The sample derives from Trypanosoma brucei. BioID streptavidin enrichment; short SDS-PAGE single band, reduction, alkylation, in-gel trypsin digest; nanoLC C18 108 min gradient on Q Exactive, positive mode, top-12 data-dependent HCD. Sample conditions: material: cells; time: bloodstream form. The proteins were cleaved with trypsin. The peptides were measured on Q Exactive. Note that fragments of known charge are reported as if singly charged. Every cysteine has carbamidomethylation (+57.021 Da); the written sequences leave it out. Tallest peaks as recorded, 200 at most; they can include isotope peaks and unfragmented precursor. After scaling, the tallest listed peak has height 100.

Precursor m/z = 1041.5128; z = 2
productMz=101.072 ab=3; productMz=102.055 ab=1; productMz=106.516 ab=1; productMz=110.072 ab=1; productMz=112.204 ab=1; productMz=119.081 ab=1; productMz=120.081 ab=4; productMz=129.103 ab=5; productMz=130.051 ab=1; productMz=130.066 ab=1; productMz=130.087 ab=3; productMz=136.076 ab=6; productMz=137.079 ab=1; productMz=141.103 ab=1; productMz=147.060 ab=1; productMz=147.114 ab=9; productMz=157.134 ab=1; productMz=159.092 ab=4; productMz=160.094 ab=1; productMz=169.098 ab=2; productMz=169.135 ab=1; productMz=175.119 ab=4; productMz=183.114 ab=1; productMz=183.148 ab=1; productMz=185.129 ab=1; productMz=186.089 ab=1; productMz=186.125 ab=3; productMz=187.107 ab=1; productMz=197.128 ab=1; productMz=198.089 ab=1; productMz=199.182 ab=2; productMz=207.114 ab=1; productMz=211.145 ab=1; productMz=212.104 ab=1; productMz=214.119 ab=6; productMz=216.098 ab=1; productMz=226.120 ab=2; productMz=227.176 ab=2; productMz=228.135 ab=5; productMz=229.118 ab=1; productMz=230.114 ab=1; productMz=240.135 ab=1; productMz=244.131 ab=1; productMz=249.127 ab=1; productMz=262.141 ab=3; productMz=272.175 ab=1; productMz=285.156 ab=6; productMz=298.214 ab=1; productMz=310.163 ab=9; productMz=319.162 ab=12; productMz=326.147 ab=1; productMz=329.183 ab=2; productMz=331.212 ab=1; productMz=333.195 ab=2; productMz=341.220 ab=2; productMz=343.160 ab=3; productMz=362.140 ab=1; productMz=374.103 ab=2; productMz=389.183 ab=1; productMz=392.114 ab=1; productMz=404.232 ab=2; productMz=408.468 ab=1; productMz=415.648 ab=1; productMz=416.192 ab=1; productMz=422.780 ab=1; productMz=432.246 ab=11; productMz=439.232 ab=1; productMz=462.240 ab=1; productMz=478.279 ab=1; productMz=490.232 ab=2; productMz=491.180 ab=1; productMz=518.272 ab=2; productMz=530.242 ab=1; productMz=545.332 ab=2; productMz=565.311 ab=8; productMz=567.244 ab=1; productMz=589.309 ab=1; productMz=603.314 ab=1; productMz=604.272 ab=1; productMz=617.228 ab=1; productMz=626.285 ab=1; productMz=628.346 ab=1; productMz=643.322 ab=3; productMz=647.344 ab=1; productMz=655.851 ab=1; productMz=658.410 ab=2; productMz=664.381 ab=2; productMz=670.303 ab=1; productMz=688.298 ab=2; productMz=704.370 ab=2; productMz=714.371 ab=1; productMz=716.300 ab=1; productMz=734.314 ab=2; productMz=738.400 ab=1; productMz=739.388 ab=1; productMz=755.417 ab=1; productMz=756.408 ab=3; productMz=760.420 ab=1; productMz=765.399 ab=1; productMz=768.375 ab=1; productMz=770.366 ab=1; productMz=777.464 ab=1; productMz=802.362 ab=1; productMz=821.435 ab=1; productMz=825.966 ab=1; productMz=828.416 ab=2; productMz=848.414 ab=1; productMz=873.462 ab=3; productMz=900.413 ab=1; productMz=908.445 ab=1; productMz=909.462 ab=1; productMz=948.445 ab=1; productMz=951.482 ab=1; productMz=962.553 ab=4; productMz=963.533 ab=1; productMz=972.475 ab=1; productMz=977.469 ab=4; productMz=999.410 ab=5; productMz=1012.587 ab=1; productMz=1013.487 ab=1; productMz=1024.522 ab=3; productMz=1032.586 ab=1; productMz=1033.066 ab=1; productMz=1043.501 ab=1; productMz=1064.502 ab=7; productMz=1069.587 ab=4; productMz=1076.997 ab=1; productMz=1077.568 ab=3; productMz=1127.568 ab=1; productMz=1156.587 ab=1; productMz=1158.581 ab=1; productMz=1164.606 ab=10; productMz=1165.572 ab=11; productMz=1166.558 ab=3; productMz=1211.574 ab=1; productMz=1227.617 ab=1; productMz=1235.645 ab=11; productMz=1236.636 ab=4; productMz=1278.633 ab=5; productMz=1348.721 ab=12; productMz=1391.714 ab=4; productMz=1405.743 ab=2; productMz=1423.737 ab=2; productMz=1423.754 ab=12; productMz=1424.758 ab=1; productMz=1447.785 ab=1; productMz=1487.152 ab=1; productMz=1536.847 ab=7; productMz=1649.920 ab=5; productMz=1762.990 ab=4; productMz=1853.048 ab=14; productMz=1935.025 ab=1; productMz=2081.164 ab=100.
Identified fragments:
175.119	y1
331.212	y3
478.279	y4
565.311	y5
664.381	y6
777.464	y7
962.553	y9
1077.568	y10
1164.606	y11
1235.645	y12
1348.721	y13
1447.785	y14
244.131	b3
734.314	b7
226.120	b3-H2O
617.228	b6-H2O
670.303	b7-CH4SO
716.300	b7-H2O
900.413	b9-H2O
101.072	Q immonium
102.055	E immonium
120.081	F immonium
Top candidate: GSVEDM[+15.9949]VLASDGQLVSFGVR, probable, 90%
Mods: oxidation on M6; Calculated mass: 2081.0099 Da; Precursor error: +0.5 ppm; Share of listed intensity explained: 17%; Bond coverage: 13 of 19; Protein match: Flagellar attachment zone protein 1 conserved domain-containing protein (1F7.250, Q586D0); Observed mass: 2081.011 Da